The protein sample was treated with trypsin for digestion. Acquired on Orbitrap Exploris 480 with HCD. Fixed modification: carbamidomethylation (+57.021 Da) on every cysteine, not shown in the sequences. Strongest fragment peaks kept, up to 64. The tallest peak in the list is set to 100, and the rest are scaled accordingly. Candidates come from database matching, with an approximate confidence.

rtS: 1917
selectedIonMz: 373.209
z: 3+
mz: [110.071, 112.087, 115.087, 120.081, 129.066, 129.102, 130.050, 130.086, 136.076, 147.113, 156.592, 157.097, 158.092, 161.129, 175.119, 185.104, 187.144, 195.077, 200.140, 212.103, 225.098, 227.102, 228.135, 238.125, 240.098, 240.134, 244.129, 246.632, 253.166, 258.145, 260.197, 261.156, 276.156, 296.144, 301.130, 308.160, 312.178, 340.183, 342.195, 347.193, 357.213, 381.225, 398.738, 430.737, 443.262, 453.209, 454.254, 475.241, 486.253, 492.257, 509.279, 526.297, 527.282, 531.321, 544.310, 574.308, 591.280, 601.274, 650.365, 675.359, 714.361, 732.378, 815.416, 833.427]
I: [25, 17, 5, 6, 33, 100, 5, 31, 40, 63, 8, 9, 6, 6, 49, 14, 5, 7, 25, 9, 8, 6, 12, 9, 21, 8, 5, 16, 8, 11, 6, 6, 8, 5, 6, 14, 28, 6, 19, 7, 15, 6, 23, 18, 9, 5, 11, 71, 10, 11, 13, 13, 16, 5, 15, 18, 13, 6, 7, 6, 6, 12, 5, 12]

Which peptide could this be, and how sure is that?
KGVTGTVYHR 0.99

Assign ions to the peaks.
  110.071 immonium H
  112.087 immonium R-NH3
  136.076 immonium Y
  156.592 y2++
  158.092 y1-NH3
  175.119 y1
  238.125 y3++
  240.134 int. GVT-H2O
  258.145 int. GVT
  312.178 y2
  443.262 b5
  475.241 y3
  486.253 y9-H2O++
  526.297 b6-H2O
  527.282 b6-NH3
  544.310 b6
  574.308 y4
  675.359 y5
  714.361 y6-H2O
  732.378 y6
  815.416 y7-H2O
  833.427 y7

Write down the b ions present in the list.
b5 and b6.

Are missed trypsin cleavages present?
The number of missed sites is 1: after K1.